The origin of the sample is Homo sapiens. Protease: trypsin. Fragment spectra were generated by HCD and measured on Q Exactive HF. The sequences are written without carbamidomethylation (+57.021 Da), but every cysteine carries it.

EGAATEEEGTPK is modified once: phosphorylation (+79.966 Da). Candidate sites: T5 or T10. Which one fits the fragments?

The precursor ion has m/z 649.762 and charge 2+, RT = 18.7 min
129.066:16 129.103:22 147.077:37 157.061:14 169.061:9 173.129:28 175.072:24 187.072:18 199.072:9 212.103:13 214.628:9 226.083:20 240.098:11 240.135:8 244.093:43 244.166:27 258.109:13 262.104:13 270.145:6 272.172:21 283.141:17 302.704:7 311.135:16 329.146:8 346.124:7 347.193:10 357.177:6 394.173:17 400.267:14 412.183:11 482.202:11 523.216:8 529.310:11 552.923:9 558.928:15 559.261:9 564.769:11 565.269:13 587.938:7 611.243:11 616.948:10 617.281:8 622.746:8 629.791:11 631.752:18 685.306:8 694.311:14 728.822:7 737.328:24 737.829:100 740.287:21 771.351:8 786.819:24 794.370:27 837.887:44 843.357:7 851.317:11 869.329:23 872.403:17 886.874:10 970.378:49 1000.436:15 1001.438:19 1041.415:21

Looking at y4 at 482.202, y6 at 740.287 and y7 at 869.329, the match is with T10, not with T5. Site = T10; peptide = EGAATEEEGT[+79.9663]PK.

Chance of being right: 99%
Annotated peaks:
129.10,y1-H2O
169.06,b2-H2O
187.07,b2
240.10,b3-H2O
244.17,y2
258.11,b3
311.14,b4-H2O
329.15,b4
412.18,b5-H2O
482.20,y4
611.24,y5
740.29,y6
771.35,y7-H3PO4
851.32,y7-H2O
869.33,y7
872.40,y8-H3PO4
970.38,y8
1041.42,y9